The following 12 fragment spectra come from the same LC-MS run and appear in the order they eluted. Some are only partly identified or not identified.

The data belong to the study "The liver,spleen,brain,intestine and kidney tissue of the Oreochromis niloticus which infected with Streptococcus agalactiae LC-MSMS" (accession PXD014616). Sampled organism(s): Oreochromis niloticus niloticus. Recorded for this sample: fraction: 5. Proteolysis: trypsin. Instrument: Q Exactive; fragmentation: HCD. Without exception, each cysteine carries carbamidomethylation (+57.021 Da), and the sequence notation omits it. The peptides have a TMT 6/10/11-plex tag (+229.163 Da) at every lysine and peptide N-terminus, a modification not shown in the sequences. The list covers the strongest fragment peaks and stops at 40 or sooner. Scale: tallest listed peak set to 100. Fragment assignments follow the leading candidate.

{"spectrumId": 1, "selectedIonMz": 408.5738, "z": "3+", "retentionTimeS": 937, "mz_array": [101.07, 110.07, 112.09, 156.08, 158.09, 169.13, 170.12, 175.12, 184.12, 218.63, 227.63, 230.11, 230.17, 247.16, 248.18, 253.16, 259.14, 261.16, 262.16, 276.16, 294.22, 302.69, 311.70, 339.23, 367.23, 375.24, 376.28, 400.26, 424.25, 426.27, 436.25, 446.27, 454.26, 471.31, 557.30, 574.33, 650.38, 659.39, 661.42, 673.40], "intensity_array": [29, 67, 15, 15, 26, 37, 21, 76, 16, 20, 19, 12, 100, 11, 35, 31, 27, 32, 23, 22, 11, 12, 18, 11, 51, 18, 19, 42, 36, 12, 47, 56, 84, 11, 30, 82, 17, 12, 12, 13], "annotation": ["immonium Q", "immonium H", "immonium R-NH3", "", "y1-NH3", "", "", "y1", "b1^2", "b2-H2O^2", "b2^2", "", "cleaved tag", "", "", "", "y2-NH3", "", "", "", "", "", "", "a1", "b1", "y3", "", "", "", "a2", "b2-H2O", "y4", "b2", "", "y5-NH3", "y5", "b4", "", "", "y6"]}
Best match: HSPVQAVTR
Posterior probability: 99%
Mods: only the fixed ones | Chemical formula: C50[13C]4H91N16[15N]O15 | Calculated monoisotopic mass: 1222.6985 Da | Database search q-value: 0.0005 | Source protein: Docosahexaenoic acid omega-hydroxylase CYP4F3 (LOC100712228, A0A669D010) | Residues: 397-405

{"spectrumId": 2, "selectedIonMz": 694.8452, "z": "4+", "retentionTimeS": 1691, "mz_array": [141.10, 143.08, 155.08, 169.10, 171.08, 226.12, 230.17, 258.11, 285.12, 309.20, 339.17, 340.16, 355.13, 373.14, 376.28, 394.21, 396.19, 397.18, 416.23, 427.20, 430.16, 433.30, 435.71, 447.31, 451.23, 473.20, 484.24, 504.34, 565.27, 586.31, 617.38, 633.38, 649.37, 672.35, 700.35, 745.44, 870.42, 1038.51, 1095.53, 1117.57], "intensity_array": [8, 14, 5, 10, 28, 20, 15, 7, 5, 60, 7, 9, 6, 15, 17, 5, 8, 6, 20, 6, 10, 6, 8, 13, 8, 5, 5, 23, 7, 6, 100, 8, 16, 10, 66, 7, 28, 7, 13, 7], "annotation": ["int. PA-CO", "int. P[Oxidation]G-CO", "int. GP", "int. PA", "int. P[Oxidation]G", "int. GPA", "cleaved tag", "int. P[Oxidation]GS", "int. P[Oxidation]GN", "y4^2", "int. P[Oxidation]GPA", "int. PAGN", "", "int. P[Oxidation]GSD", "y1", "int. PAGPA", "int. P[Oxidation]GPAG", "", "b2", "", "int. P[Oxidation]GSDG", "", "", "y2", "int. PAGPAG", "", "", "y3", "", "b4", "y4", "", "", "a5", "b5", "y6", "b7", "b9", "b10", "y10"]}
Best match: GEP[Oxidation]GNP[Oxidation]GPAGPAGPAGNP[Oxidation]GSDGAP[Oxidation]GAK
Posterior probability: 40%

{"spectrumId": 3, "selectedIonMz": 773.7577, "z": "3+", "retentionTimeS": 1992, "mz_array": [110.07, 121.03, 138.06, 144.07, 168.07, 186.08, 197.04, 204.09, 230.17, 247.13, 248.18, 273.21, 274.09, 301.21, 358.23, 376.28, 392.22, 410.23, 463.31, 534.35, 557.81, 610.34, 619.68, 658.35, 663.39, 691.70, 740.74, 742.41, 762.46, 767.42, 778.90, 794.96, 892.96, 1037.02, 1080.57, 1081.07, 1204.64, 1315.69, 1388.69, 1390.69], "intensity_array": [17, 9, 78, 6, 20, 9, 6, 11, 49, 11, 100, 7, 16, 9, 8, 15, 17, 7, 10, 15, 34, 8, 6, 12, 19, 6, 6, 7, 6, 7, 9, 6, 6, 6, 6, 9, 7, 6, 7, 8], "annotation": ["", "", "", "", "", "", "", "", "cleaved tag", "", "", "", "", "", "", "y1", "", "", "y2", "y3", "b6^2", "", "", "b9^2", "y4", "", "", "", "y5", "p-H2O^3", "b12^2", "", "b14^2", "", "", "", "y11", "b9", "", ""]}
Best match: EKGPEDSGGPGSVEASK via the M+1 peak
Posterior probability: 90%
Mods: only the fixed ones | Chemical formula: C90[13C]12H167N22[15N]3O35 | Calculated monoisotopic mass: 2317.2370 Da | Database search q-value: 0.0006 | Source protein: Metadherin a (mtdha, I3J397) | Residues: 100-116

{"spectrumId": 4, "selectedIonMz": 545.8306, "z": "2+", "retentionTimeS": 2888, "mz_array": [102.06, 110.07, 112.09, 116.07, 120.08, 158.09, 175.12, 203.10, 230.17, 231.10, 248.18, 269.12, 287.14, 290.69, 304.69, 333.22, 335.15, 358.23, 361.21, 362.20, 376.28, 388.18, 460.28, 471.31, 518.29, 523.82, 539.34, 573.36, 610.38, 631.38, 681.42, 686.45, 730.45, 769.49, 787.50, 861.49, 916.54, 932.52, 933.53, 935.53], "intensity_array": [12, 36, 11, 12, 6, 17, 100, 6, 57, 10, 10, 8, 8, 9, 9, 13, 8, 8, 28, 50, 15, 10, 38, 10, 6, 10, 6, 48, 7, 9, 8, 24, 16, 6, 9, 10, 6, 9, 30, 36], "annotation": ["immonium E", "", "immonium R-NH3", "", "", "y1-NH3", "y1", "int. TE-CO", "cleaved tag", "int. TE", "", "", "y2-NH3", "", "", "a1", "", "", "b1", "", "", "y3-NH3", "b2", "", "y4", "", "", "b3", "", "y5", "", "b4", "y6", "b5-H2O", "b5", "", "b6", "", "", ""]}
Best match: MVIITER
Posterior probability: 99%
Mods: only the fixed ones | Chemical formula: C45[13C]4H88N11[15N]O13S | Calculated monoisotopic mass: 1089.6419 Da | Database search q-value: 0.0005 | Source protein: Thyroxine-binding globulin (LOC100712102, I3JXF1) | Residues: 382-388

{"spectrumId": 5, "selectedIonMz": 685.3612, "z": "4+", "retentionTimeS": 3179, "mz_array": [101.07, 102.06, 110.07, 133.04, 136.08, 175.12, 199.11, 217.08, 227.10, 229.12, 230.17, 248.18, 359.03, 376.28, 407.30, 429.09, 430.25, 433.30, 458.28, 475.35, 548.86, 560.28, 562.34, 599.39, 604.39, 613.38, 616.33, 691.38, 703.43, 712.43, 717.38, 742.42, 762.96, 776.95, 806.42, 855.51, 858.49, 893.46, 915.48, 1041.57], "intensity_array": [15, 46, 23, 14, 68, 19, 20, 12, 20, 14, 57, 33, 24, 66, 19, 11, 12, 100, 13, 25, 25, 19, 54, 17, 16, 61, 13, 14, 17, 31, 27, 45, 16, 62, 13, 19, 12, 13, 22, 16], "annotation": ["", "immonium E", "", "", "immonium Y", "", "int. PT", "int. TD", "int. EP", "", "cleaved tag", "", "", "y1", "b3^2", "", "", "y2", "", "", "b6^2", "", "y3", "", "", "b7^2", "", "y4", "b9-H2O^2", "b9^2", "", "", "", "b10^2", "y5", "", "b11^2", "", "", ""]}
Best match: LLKPGEEPTEYTDDEEGK via the M+1 peak
Posterior probability: 90%
Mods: only the fixed ones | Chemical formula: C112[13C]12H196N23[15N]3O42 | Calculated monoisotopic mass: 2736.4314 Da | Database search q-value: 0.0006 | Source protein: Membrane-associated progesterone receptor component 1 (PGRMC1, I3KL65) | Residues: 159-176

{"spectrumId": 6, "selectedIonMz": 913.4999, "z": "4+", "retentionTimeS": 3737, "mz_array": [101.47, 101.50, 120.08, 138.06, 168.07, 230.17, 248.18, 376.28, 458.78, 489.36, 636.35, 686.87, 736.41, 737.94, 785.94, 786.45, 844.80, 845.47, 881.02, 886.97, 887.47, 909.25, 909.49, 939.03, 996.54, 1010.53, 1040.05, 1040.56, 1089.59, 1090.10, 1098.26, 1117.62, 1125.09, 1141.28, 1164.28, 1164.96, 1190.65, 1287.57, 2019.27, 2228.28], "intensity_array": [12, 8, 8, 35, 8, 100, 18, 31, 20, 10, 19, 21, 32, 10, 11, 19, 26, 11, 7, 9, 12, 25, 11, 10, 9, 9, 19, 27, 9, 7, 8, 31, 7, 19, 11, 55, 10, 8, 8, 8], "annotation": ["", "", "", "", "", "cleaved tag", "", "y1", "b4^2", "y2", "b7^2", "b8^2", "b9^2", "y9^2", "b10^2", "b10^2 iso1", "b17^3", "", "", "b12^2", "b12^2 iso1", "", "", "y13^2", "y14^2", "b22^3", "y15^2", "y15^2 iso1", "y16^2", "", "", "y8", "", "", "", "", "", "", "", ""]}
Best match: EEAKPEETVVSDVSSEKPAEAEMLK via the M+2 peak
Posterior probability: 99%
Mods: only the fixed ones | Chemical formula: C147[13C]16H270N32[15N]4O54S | Calculated monoisotopic mass: 3647.9627 Da | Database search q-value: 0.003 | Source protein: 2',3'-cyclic-nucleotide 3'-phosphodiesterase (CNP, I3IXM1) | Residues: 219-243

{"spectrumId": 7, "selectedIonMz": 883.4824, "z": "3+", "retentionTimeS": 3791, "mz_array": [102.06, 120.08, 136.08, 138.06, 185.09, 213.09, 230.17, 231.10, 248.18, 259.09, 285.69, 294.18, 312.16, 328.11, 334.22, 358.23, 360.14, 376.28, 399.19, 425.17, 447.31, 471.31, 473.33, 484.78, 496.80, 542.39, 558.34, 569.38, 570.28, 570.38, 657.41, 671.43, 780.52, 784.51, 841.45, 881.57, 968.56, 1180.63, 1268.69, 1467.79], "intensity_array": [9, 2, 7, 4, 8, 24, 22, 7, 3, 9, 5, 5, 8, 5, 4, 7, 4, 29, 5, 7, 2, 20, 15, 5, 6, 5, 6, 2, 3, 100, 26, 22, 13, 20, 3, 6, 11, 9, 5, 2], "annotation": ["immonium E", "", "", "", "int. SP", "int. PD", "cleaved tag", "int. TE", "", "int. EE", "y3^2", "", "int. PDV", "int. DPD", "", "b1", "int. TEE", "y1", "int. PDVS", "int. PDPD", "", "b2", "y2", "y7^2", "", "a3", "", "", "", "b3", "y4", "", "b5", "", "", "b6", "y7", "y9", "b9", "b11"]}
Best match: QLVPITEEEAQPDPDVSPPK via the M+1 peak
Posterior probability: 99%
Mods: only the fixed ones | Chemical formula: C112[13C]8H193N25[15N]2O39 | Calculated monoisotopic mass: 2646.4158 Da | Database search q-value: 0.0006 | Source protein: Pleckstrin homology domain containing, family O member 2 (plekho2, A0A669DW34) | Residues: 201-220

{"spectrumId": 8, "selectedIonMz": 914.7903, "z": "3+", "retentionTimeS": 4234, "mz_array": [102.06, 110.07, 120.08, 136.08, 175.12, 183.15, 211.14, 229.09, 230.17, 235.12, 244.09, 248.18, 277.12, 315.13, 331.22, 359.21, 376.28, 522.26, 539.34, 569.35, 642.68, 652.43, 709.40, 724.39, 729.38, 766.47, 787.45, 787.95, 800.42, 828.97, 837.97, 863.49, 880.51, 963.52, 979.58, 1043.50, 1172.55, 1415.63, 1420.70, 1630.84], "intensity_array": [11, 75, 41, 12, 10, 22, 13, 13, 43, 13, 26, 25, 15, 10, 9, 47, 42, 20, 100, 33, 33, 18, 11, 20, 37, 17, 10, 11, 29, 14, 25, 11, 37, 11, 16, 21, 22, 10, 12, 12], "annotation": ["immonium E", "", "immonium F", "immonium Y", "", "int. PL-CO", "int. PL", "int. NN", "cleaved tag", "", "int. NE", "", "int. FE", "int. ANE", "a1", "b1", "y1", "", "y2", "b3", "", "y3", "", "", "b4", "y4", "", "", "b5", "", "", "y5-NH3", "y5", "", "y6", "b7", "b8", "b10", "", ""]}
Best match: EPLCANEEQDAFEVNNIYK via the M+1 peak
Posterior probability: 99%
Mods: only the fixed ones | Chemical formula: C114[13C]8H187N27[15N]2O40S | Calculated monoisotopic mass: 2740.3420 Da | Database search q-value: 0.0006 | Source protein: Caspase-1-A (LOC100708386, I3J7G7) | Residues: 229-247

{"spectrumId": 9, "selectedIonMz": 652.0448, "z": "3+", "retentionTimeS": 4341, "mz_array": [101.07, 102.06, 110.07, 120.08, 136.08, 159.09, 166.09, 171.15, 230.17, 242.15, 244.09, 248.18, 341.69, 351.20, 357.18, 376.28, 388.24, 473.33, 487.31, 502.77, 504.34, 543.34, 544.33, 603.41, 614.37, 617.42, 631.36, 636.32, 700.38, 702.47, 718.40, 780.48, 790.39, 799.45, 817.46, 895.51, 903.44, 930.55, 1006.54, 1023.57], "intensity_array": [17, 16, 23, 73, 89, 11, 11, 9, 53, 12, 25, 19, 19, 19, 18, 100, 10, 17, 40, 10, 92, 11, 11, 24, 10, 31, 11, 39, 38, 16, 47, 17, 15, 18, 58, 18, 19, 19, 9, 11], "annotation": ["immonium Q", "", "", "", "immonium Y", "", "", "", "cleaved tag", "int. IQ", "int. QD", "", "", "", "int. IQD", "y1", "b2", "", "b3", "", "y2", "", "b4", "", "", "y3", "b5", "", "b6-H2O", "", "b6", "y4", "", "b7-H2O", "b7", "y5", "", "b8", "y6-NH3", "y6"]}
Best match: SAVGSSVIQDYLQK via the M+1 peak
Posterior probability: 99%
Mods: only the fixed ones | Chemical formula: C81[13C]8H147N19[15N]2O27 | Calculated monoisotopic mass: 1952.0984 Da | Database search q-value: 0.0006 | Source protein: Spectrin repeat containing, nuclear envelope 1b (syne1b, I3IW83) | Residues: 6815-6828

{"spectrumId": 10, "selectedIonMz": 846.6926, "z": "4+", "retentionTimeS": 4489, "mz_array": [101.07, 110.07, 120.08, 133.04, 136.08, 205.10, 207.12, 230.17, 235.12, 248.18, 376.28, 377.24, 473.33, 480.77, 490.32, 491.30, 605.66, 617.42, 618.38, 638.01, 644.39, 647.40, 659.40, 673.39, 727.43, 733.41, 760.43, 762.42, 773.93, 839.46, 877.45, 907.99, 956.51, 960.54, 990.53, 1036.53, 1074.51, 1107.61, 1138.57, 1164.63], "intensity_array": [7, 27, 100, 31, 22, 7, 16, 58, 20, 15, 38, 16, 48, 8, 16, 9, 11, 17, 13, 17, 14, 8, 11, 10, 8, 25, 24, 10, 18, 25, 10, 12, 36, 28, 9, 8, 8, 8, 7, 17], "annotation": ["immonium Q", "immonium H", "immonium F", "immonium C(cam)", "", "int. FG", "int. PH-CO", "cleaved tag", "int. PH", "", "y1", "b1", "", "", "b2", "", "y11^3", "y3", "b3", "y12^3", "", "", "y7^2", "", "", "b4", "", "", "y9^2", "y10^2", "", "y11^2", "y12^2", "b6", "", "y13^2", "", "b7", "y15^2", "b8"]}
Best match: FIQDNIFGFCPHMNDNNKDQLK via the M+1 peak
Posterior probability: 99%
Mods: only the fixed ones | Chemical formula: C142[13C]12H235N36[15N]3O42S2 | Calculated monoisotopic mass: 3381.7207 Da | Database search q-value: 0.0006 | Source protein: Protein disulfide-isomerase (PDIA3, A0A669EG24) | Residues: 234-255

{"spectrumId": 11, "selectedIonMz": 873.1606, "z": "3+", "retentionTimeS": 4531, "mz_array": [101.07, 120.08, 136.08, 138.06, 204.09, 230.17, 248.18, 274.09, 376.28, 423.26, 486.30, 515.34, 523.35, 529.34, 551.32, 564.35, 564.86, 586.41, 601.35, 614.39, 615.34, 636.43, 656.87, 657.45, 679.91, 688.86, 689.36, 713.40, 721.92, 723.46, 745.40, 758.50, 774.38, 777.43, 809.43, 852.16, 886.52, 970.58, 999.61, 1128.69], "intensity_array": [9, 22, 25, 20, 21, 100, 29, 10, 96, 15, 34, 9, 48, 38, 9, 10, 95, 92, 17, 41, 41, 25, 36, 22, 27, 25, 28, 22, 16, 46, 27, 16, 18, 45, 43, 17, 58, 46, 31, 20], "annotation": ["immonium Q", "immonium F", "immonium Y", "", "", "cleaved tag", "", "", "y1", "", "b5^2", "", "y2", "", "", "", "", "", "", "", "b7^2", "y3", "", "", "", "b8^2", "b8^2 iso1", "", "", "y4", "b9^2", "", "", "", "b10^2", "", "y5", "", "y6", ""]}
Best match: AKPTDEEM[Oxidation]LQIYSLFK via the M+1 peak
Posterior probability: 99%
Mods: oxidation on M8 | Chemical formula: C111[13C]12H197N22[15N]3O34S | Calculated monoisotopic mass: 2615.4489 Da | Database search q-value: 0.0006 | Source protein: Acyl-CoA-binding protein (DBI, A0A669DXE3) | Residues: 72-87

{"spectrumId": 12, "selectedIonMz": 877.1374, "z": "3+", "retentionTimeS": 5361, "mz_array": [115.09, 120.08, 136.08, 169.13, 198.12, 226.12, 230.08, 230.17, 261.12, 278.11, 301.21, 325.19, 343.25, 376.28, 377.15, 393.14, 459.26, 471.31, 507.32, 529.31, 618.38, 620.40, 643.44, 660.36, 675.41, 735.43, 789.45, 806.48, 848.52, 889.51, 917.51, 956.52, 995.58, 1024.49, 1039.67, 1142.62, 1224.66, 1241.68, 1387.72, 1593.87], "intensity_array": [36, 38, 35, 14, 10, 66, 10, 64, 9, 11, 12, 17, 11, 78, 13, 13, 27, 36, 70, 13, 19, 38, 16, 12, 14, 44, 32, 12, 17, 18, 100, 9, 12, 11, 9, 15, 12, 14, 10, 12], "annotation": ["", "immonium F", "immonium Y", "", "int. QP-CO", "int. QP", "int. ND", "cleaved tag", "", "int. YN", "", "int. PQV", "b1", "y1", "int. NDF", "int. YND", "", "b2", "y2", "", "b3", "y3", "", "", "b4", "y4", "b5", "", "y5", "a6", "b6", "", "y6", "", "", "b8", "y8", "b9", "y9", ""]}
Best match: LQFGNQPQVYNDFLDIMK via the M+1 peak
Posterior probability: 99%
Mods: only the fixed ones | Chemical formula: C115[13C]8H188N26[15N]2O33S | Calculated monoisotopic mass: 2627.3823 Da | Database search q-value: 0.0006 | Source protein: Paired amphipathic helix protein Sin3a (SIN3A, I3K4X6) | Residues: 171-188